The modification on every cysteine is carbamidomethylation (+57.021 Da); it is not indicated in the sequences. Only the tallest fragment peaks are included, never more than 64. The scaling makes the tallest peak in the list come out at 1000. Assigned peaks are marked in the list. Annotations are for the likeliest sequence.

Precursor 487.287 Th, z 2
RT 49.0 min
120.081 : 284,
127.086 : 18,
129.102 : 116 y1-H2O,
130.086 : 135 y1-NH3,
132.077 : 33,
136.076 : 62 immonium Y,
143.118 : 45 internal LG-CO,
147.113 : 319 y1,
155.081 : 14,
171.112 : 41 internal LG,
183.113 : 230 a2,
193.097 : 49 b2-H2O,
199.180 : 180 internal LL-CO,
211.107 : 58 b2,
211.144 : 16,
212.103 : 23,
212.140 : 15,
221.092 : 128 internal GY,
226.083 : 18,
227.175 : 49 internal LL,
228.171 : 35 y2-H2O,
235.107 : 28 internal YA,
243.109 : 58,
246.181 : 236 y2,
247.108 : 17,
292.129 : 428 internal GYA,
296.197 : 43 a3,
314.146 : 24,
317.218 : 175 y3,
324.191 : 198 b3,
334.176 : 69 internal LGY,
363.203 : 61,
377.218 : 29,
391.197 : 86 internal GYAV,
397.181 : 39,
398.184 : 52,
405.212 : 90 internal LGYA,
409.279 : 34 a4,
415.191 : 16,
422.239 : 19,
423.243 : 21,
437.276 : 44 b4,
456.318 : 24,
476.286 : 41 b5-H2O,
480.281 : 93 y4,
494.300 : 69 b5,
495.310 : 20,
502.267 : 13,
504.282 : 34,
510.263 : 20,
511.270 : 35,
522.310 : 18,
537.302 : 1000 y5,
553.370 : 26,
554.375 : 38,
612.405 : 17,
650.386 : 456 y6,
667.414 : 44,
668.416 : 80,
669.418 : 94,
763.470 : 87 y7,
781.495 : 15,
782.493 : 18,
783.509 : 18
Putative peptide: [-17.0265]-QVLLGYAVK
Estimated confidence: very strong
Lower-ranked matches: nothing close
Calculated monoisotopic mass: 972.5644 Da
Taxon: Legionella pneumophila
Neutral mass: 972.559 Da
Order not fixed by the main ion series: Q1-V2

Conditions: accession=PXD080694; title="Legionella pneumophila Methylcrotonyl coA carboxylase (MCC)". Species listed for the study: Legionella pneumophila subsp. pneumophila and Legionella pneumophila subsp. pneumophila str. Philadelphia 1. Conditions of this sample: strain: Philadelphia 1 (ATCC 33152); extract: StrepXT affinity purification, SDS-PAGE gel band. The enzyme used for digestion was trypsin. The instrument used was Orbitrap Exploris 240.